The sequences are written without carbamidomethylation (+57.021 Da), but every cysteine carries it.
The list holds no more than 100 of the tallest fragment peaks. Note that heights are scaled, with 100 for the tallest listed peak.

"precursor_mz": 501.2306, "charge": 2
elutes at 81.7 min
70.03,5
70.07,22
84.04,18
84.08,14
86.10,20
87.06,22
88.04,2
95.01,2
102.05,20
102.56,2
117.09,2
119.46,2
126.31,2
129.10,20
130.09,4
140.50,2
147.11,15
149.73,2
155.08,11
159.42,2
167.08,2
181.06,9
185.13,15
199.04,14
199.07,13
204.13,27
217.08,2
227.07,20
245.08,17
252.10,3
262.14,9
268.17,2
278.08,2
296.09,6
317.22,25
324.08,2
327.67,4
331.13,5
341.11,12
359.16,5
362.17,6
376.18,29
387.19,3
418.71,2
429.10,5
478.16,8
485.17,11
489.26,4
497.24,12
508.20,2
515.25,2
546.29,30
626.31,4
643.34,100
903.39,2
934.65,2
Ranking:
  EDNPGINDK - very high
Elemental formula: C40H64N12O18; Error: +0.5 ppm; Explained intensity: 69%; Backbone bonds with an ion: 7 of 8; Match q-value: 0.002; Observed mass: 1000.447 Da; Cleavage: one end was not made by the enzyme; Order not fixed by the main ion series: E1-D2
Matched peaks: 70.07 imm(P) | 84.04 imm(E-H2O) | 84.08 imm(K-NH3) | 86.10 imm(L/I) | 87.06 imm(N) | 88.04 imm(D) | 102.05 a1 | 129.10 y1-H2O | 130.09 y1-NH3 | 147.11 y1 | 155.08 int PG | 217.08 a2 | 227.07 b2-H2O | 245.08 b2 | 262.14 y2 | 268.17 int PGI | 331.13 a3 | 341.11 b3-H2O | 359.16 y3-NH3 | 376.18 y3 | 489.26 y4 | 497.24 int PGIND | 546.29 y5 | 626.31 y6-NH3 | 643.34 y6

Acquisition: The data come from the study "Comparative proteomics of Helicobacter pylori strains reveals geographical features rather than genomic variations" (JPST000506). Conditions of this sample: organism: Helicobacter pylori. Peptides were generated by digestion with trypsin.